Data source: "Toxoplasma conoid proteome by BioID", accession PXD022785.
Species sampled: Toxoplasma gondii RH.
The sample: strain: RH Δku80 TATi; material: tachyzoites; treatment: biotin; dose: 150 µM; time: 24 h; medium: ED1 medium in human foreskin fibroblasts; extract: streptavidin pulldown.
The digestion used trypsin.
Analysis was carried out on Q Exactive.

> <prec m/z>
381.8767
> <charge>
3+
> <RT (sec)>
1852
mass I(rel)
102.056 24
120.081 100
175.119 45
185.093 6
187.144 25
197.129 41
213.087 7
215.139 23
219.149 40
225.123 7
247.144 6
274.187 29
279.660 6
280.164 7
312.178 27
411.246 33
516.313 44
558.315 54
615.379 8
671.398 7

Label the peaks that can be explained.
a1 = 102.056, immonium F = 120.081, y1 = 175.119, a2 = 215.139, int FV-CO = 219.149, b2-H2O = 225.123, int FV = 247.144, y4^2 = 279.660, y2 = 312.178, y3 = 411.246, y4 = 558.315, y5 = 671.398

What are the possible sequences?
ELETLFVHR, probability 99%

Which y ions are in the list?
y1, y2, y3, y4 and y5.

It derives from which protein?
3-oxo-5-alpha-steroid 4-dehydrogenase (TGVEG_285240, B9PT27), residues 184 to 192; number of other genes with the same peptide: 1.

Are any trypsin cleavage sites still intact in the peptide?
No.

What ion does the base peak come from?
m/z 120.081 = immonium F; the immonium ion of phenylalanine.